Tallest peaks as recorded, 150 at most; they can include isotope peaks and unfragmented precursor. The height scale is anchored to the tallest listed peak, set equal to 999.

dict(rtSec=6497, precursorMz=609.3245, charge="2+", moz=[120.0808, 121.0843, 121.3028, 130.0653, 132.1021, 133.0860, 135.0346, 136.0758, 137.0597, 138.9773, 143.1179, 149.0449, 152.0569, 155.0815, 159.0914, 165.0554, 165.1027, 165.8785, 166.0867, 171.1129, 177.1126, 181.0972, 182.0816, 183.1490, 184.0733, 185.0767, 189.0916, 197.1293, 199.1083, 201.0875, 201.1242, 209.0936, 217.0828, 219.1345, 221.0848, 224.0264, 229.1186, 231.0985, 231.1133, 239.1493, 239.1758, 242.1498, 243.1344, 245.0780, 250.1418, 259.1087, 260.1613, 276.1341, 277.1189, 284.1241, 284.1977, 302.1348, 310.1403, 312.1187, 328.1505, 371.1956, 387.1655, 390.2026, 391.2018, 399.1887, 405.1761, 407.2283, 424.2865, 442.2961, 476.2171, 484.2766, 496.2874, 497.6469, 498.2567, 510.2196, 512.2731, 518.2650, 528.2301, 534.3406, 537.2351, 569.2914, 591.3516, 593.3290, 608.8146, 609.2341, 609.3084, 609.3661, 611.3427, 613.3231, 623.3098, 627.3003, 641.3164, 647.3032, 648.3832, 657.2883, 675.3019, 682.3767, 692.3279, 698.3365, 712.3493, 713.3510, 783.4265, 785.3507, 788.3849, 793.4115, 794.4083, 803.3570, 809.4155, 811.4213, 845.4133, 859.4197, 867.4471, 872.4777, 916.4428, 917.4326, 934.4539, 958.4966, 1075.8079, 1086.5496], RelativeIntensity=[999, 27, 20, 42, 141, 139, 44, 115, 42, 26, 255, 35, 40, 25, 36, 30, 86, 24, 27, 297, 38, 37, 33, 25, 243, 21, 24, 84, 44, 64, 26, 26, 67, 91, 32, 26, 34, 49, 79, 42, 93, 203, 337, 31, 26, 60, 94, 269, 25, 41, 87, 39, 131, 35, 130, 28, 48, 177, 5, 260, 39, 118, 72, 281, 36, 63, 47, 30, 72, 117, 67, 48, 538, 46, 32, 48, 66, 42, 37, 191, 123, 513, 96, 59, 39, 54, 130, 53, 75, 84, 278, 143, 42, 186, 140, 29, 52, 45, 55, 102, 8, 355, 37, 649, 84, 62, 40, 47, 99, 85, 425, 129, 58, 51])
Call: VALPTEAEFQL, probability 0.99
Theoretical neutral mass: 1216.6340 Da; Precursor mass error: +0.4 ppm; Explained intensity: 51%; Bonds covered: 7 of 10; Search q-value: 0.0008; Protein: Terminal nucleotidyltransferase 5C (TENT5C, Q5VWP2); Protein positions: 97-107; Protein's organism: Homo sapiens; Residues whose order the peaks leave open: V1-A2, P4-E6
Peaks accounted for: 120.0808 [immonium F] | 811.4213 [b8] | 528.2301 [int(PTEAE)] | 934.4539 [y8] | 243.1344 [y2-NH3] | 171.1129 [b2] | 675.3019 [int(PTEAEF)] | 399.1887 [int(PTEA)] | 143.1179 [a2] | 242.1498 [y2-H2O] | 390.2026 [y3-NH3] | 682.3767 [b7] | 132.1021 [y1] | 310.1403 [int(PTE-H2O)] | 328.1505 [int(PTE)] | 958.4966 [b9] | 407.2283 [y3] | 793.4115 [b8-H2O] | 916.4428 [y8-H2O] | 611.3427 [b6] | 260.1613 [y2] | 284.1977 [b3] | 917.4326 [y8-NH3] | 783.4265 [a8] | 1086.5496 [b10] | 518.2650 [y4-H2O] | 387.1655 [int(EFQ-H2O)] | 593.3290 [b6-H2O] | 284.1241 [int(TEA-H2O)] | 405.1761 [int(EFQ)] | 302.1348 [int(TEA)] | 476.2171 [int(AEFQ)] | 121.0843 [immonium F isotope] | 794.4083 [b8-H2O isotope]

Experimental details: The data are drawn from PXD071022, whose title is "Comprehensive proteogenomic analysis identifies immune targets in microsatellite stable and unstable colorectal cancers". Species sampled: Homo sapiens. A protease was not used on the sample before the peptides were measured. Acquisition instrument: Orbitrap Ascend.